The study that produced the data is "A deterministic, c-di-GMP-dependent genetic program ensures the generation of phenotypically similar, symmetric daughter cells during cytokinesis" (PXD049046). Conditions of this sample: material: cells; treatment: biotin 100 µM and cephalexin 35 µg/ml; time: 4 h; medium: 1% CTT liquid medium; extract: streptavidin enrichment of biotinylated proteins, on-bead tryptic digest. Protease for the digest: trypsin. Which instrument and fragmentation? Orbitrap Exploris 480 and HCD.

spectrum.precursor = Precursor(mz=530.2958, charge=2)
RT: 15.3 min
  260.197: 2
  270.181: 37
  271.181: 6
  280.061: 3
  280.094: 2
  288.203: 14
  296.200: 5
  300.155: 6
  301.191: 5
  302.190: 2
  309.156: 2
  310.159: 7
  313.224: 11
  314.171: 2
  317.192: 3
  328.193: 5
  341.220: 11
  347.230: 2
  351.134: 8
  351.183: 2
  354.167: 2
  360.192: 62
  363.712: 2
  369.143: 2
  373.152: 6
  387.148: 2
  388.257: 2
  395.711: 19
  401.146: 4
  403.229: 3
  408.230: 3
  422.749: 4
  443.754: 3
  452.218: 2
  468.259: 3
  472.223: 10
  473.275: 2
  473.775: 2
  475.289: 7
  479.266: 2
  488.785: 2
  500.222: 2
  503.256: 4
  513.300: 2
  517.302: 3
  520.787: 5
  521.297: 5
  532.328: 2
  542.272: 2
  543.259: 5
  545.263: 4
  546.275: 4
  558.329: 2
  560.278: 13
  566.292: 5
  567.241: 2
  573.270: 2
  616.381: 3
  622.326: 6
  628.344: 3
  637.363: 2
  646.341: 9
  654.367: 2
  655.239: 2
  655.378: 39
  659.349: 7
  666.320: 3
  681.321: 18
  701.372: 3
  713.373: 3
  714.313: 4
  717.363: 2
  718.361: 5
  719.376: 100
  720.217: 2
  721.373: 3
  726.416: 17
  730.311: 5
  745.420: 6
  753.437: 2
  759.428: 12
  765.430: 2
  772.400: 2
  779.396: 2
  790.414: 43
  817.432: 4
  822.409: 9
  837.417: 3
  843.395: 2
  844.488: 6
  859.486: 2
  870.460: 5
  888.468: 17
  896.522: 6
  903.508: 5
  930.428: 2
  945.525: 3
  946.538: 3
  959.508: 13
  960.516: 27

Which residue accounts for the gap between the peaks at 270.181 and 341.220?
The spacing of 71.039 matches alanine (A), whose residue mass is 71.037.

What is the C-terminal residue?
That is lysine (K).

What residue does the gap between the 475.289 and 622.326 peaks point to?
The gap comes to 147.037. The residue that fits is methionine (M) with oxidation, residue mass 147.035.

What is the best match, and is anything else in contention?
- VGIAPM[+15.9949]GAVTK (99%)

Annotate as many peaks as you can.
b3 270.181 | a4 313.224 | y7-CH4SO++ 328.193 | b4 341.220 | y3 347.230 | y7-H2O++ 351.183 | y7++ 360.192 | y8-CH4SO++ 363.712 | internal APM[+15.9949]G 373.152 | y8++ 395.711 | internal PM[+15.9949]GAV 472.223 | y5 475.289 | prec-H2O++ 521.297 | y6-CH4SO 558.329 | internal PM[+15.9949]GAVT 573.270 | y6 622.326 | y7-CH4SO 655.378 | y7-H2O 701.372 | b8 713.373 | y7 719.376 | y8-CH4SO 726.416 | y8-H2O 772.400 | y8 790.414 | y10-CH4SO 896.522 | y9 903.508 | y10 960.516
Likely interfering peptide: MSIYDASM[+15.9949]K (2+), giving y4 452.218 | y6 730.311 | y7 843.395 | y8 930.428